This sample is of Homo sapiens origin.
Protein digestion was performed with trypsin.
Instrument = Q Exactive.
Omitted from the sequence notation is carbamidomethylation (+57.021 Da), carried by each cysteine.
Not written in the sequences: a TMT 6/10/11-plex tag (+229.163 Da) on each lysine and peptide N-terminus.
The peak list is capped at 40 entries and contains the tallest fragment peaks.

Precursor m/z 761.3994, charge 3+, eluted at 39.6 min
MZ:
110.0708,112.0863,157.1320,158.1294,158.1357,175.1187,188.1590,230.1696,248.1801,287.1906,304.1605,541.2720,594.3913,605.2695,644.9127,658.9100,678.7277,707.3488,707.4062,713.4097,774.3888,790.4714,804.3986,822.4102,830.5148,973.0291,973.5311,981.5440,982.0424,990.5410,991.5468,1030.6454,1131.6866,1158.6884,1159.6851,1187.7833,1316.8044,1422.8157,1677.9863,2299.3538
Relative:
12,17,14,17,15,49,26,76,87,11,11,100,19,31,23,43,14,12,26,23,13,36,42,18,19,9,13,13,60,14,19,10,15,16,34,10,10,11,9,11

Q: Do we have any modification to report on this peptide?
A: Yes, the following: phosphorylation on S9 and oxidation on M12.

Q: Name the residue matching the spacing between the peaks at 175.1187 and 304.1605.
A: The spacing comes out at 129.0418. That corresponds to glutamate (E), residue mass 129.0426.

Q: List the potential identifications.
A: GKGEKEPPS(ph)PGM(ox)ER
Reliability: 0.99

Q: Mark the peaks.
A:
ion	m/z
immonium R-17	112.0863
y1	175.1187
tag ion	230.1696
b1	287.1906
y2	304.1605
y5-64	541.2720
b5^2	594.3913
y5	605.2695
b6^2	658.9100
b9-98^2	790.4714
b4	830.5148
b5	1187.7833
b6	1316.8044

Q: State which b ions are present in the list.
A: b1, b4, b5 and b6.

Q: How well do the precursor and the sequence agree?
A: m/z (calc) = 761.3988; error = +0.8 ppm.